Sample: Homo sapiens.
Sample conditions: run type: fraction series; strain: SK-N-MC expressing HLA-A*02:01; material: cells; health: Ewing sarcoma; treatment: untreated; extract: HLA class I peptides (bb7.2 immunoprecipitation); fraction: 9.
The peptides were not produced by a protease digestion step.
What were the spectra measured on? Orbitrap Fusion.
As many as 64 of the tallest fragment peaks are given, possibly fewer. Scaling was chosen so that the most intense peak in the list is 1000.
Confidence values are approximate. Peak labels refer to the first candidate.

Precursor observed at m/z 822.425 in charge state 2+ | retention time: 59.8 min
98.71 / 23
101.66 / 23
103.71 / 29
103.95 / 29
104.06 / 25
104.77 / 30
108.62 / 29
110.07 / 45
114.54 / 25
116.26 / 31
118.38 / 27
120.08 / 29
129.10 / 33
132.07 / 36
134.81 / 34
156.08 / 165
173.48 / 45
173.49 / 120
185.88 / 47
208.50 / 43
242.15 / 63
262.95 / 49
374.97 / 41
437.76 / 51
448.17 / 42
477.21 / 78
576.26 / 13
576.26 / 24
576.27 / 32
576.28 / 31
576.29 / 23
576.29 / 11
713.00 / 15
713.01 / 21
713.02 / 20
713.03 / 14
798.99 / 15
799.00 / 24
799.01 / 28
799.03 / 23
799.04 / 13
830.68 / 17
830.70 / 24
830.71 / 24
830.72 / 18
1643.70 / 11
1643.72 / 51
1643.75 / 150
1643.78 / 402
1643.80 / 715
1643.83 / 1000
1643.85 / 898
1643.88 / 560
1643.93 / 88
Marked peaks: 156.08 is y_1; 477.21 is y_4; 576.28 is y_5; 242.15 is b_2; 110.07 is immonium H
Best hit: LQQEQLQTVVGTYH
P(correct): 90%
Modified residues: none; Chemical formula: C72H114N20O24; Calculated mass: 1642.8315 Da; Bond coverage: 4 of 13; From protein: Caprin-1 (CAPRIN1, Q14444); Protein's organism: Homo sapiens